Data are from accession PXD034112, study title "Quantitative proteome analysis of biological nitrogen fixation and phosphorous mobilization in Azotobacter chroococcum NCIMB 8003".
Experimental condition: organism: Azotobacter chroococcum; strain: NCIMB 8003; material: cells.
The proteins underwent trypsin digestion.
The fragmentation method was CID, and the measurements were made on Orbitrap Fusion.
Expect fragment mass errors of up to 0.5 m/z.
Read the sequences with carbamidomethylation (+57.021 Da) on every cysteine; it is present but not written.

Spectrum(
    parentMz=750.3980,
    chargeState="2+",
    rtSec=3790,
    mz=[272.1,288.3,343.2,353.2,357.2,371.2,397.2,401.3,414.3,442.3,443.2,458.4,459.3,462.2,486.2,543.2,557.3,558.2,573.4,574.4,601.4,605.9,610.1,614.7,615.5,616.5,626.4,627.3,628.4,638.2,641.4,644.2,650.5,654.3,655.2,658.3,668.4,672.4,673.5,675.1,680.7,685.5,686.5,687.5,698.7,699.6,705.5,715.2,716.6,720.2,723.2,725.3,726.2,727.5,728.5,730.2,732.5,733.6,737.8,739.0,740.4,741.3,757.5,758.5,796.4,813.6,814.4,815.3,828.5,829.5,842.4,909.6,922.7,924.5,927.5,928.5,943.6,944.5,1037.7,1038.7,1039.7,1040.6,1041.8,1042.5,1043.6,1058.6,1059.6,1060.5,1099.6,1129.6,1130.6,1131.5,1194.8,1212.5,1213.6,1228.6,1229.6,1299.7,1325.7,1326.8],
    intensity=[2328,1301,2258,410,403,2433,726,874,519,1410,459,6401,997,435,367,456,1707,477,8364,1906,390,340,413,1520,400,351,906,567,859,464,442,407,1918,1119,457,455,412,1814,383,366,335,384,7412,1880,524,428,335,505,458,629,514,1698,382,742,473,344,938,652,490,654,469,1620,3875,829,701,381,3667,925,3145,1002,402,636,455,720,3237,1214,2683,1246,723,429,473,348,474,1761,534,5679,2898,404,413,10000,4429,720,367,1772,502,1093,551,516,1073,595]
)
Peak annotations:
y2	288.3
y3	401.3
y4	458.4
y5	573.4
y6	686.5
y7	757.5
y8	828.5
y9	943.6
y10	1058.6
y11	1129.6
y12	1228.6
y13	1299.7
y13++	650.5
b3	272.1
b4	371.2
b5	442.3
b6	557.3
b7	672.4
b9	814.4
b10	927.5
b11	1042.5
b12	1099.6
b13	1212.5
b14	1325.7
b4-H2O	353.2
b7-H2O	654.3
b8-H2O	725.3
b9-H2O	796.4
b10-H2O	909.6
a4	343.2
a5	414.3
parent-H2O++	741.3
b5 M+1	443.2
y4 M+1	459.3
b6 M+1	558.2
y5 M+1	574.4
b7-H2O M+1	655.2
b7 M+1	673.5
y6 M+1	687.5
b8-H2O M+1	726.2
y7 M+1	758.5
b9 M+1	815.3
y8 M+1	829.5
b10 M+1	928.5
y9 M+1	944.5
b11 M+1	1043.6
y10 M+1	1059.6
y11 M+1	1130.6
b13 M+1	1213.6
y12 M+1	1229.6
b14 M+1	1326.8
Potential peptides: {"AEAVADDAALDGLIR": "near certain, 99%"}
Modifications: none; Error: +12.5 ppm; Share of listed intensity explained: 81%; Bond coverage: 13 of 14; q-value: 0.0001; Measured neutral mass: 1498.781 Da; Order taken from the database: A1-E2